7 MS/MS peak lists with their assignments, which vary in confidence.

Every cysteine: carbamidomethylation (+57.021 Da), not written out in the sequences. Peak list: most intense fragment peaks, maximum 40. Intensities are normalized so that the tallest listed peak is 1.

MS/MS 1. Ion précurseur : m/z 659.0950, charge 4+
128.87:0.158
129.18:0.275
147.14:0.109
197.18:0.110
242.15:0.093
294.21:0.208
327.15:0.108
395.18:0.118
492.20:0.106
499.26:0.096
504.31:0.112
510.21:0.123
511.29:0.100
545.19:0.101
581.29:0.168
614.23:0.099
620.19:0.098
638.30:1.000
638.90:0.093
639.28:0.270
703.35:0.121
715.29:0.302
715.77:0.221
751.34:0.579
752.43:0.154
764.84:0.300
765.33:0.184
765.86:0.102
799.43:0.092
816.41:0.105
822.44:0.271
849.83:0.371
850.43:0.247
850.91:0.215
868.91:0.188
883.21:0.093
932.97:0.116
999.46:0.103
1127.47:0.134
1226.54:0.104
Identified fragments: 147.14 y1, 294.21 y2, 395.18 y3, 510.21 y4, 581.29 y5, 638.30 y6, 751.34 y7, 822.44 y8, 499.26 b5, 703.35 b7, 816.41 b8, 715.29 b13²⁺, 764.84 b14²⁺, 129.18 y1-H2O, 492.20 y4-H2O, 799.43 b8-NH3, 932.97 b18-H2O²⁺, 849.83 b16²⁺ or y24³⁺, 752.43 y7+i
Hits:
1) SSKPVFGICMGHQVLGLALGADTFK (confidence 0.99)

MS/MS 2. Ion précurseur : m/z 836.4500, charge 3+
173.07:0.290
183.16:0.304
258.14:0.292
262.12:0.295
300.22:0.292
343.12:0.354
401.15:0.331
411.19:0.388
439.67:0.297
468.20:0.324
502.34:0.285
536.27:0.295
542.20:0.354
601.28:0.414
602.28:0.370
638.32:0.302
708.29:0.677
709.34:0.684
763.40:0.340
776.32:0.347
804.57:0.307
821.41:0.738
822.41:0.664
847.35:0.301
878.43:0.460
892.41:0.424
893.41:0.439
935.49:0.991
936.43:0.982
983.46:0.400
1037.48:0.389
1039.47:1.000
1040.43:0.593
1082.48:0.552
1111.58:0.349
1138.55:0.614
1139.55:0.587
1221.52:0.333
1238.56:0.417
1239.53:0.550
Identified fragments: 983.46 y9, 1139.55 y10, 893.41 b8, 1111.58 b10, 1239.53 b11
Hits:
1) FTSIISFPSMKERTILLDGHSK (confidence 0.90)

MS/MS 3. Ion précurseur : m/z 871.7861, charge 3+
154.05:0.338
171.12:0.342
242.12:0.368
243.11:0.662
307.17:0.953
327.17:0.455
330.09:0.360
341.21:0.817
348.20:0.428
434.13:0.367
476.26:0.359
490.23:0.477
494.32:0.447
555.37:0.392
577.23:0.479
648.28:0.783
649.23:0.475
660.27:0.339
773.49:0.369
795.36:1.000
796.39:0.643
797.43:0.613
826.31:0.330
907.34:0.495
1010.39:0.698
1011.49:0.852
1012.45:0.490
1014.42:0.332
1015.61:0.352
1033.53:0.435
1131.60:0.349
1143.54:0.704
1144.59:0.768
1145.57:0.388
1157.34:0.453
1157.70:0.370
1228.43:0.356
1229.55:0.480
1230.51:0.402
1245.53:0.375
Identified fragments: 490.23 y4, 577.23 y5, 648.28 y6, 795.36 y7, 1010.39 y9, 1157.34 y10, 1228.43 y11, 242.12 b2, 1014.42 b9, 1143.54 b10, 327.17 a3
Hits:
1) IKLELAQFAELEAFSQFASDLDK (confidence 0.99)

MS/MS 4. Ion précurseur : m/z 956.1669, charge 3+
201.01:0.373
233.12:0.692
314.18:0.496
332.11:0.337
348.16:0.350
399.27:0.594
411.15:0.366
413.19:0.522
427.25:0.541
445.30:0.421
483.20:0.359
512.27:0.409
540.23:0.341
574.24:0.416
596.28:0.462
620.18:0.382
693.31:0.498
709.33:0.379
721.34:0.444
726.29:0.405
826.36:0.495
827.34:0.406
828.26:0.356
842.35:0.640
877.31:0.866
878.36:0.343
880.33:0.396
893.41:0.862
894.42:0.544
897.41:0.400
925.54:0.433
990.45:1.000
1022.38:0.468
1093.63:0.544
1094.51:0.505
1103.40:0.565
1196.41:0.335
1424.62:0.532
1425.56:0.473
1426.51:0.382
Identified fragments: 445.30 y4, 574.24 y5, 721.34 y6, 893.41 y8, 1093.63 y10, 1424.62 y13, 826.36 b8, 925.54 b9, 427.25 y4-H2O, 894.42 y8+i, 1425.56 y13+i
Hits:
1) QLSLLGVDVIEAGFPYASIGDFEAVQK (confidence 0.90)

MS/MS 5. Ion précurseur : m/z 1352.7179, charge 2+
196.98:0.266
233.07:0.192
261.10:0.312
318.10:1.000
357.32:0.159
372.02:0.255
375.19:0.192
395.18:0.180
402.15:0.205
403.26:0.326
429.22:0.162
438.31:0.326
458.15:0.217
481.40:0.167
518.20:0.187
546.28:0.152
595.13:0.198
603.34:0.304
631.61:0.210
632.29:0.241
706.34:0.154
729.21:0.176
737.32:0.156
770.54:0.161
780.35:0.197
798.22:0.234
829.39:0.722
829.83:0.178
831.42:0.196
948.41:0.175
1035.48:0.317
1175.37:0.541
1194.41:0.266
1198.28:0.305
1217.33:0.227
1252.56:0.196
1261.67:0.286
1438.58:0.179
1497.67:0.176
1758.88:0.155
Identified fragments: 375.19 y3, 829.39 y7, 1194.41 y21²⁺, 261.10 b2, 318.10 b3, 948.41 b9, 357.32 y3-H2O, 233.07 a2, 403.26 a4
Hits:
1) LM[Oxidation]GLAPYGEPNYVDLILNNLIDLK (confidence 0.60)

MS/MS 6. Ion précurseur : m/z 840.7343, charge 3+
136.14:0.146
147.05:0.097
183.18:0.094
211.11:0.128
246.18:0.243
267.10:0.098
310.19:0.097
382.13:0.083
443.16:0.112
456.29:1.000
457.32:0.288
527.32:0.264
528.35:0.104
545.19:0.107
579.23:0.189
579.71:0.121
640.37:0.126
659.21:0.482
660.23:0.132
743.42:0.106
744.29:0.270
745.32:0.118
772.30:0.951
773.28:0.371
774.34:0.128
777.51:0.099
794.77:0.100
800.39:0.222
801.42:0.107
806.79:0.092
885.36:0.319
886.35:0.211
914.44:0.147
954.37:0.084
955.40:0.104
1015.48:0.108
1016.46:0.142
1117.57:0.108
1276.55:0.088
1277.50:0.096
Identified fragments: 147.05 y1, 246.18 y2, 456.29 y4, 527.32 y5, 640.37 y6, 800.39 y7, 914.44 y8, 1015.48 y9, 1276.55 y11, 267.10 b2, 382.13 b3, 545.19 b4, 659.21 b5, 772.30 b6, 885.36 b7, 443.16 b7²⁺, 579.23 b10²⁺, 954.37 b8-H2O, 955.40 b8-NH3, 794.77 b14-H2O²⁺, 744.29 a6 or b13-H2O²⁺, 136.14 imm(Y), 457.32 y4+i, 528.35 y5+i, 660.23 b5+i, 773.28 b6+i, 801.42 y7+i, 886.35 b7+i
Hits:
1) HEDYNIISNASCTTNCLAPIVK (confidence 0.99)

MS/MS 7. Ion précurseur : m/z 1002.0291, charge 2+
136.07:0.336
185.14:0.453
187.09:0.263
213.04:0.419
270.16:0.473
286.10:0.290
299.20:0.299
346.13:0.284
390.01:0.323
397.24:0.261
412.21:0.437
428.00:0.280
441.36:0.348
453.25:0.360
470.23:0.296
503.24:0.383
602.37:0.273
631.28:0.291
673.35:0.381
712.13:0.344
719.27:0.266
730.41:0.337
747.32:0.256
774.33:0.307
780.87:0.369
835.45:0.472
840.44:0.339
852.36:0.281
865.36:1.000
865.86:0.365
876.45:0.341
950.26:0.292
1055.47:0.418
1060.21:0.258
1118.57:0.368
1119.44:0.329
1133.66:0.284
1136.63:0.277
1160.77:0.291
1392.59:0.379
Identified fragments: 390.01 y4, 503.24 y5, 602.37 y6, 673.35 y7, 1133.66 y11, 1392.59 y14, 213.04 b2, 270.16 b3, 187.09 y2-NH3, 852.36 b9-H2O, 185.14 a2, 470.23 a5
Hits:
1) VIGIDLGTTNSCVAVLEGGK (confidence 0.90)

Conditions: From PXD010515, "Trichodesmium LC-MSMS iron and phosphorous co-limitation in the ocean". The sample was taken from Trichodesmium erythraeum IMS101. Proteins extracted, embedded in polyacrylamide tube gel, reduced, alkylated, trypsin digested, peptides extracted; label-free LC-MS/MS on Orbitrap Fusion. Experimental condition: strain: IMS101. Enzymatic digestion was performed using trypsin. Which instrument? Orbitrap Fusion. Fragment tolerance: 0.5 m/z.